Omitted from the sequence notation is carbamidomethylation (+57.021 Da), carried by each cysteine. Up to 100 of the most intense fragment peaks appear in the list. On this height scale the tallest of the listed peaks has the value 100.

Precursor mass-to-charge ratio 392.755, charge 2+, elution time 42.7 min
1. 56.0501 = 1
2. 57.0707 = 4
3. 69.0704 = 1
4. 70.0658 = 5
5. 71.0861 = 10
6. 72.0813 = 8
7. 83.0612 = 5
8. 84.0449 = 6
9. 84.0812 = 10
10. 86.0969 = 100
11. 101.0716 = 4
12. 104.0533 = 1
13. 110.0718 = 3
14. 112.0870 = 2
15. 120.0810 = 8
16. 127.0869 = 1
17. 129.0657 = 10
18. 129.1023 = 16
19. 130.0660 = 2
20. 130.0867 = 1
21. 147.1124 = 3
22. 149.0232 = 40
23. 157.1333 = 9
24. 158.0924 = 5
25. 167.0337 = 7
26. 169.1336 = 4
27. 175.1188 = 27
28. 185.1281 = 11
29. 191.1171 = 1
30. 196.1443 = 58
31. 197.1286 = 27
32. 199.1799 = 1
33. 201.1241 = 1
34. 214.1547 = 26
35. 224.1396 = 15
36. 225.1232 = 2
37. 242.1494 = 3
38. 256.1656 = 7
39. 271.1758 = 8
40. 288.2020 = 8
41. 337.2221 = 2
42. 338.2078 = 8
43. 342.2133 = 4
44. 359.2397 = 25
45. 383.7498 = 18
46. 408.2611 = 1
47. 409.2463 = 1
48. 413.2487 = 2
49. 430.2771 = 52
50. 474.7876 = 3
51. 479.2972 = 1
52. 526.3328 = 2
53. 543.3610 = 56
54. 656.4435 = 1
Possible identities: {"QILAAIR": "99%"}
Modified residues: none
Formula: C35H65N11O9
Matched intensity: 64%
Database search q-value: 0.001
Protein: Large ribosomal subunit protein eL6 (DPMN_010615, A0A9D4RZ92)
Residues: 179-185
Peak assignments:
imm(Q-17) 84.0449
imm(L/I) 86.0969
a1 101.0716
imm(R-17) 112.0870
internal LA-28 157.1333
y1-17 158.0924
y1 175.1188
internal LA 185.1281
a2 214.1547
b2-18 224.1396
b2-17 225.1232
b2 242.1494
internal LAA 256.1656
y2-17 271.1758
y2 288.2020
b3-18 337.2221
b3-17 338.2078
y3-17 342.2133
y3 359.2397
p-18^2+ 383.7498
b4-18 408.2611
b4-17 409.2463
y4-17 413.2487
y4 430.2771
b5-18 479.2972
y5-17 526.3328
y5 543.3610
y6 656.4435

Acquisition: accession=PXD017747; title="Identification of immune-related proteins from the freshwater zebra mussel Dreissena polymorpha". Organism of origin: Dreissena polymorpha. The proteins had been digested by trypsin. Instrument used: Q Exactive HF.